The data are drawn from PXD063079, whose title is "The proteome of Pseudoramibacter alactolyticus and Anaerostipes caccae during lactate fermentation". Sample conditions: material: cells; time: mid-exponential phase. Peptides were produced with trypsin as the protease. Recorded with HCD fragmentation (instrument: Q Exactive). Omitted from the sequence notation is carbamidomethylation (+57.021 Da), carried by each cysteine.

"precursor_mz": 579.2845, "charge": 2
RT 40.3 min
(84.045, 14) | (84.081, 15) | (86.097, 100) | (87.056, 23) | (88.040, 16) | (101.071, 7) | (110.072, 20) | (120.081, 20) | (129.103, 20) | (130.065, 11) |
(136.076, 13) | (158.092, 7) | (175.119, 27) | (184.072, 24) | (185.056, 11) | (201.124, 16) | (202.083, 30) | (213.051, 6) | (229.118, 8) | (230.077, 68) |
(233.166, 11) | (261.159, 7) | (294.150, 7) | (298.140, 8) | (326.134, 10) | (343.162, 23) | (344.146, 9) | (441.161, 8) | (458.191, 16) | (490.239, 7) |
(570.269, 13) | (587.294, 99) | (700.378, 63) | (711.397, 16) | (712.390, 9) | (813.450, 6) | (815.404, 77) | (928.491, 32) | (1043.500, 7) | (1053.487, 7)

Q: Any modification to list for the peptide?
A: No modification to report.

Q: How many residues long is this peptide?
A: The peptide has 9 residues.

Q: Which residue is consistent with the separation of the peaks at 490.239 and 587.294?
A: The gap equals 97.055 and corresponds to proline (P), which has a residue mass of 97.053.

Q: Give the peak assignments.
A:
84.045,immonium E-H2O
86.097,immonium L/I
87.056,a1
88.040,immonium D
158.092,y1-NH3
175.119,y1
201.124,internal DL-CO
202.083,a2
213.051,b2-NH3
229.118,internal DL
230.077,b2
294.150,y4++
326.134,b3-NH3
343.162,b3
344.146,internal DLD
441.161,b4-NH3
458.191,b4
490.239,y3
587.294,y4
700.378,y5
815.404,y6
928.491,y7

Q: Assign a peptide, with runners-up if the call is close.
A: NDLDLPWER, 0.99

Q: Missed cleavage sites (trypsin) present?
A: No missed cleavages.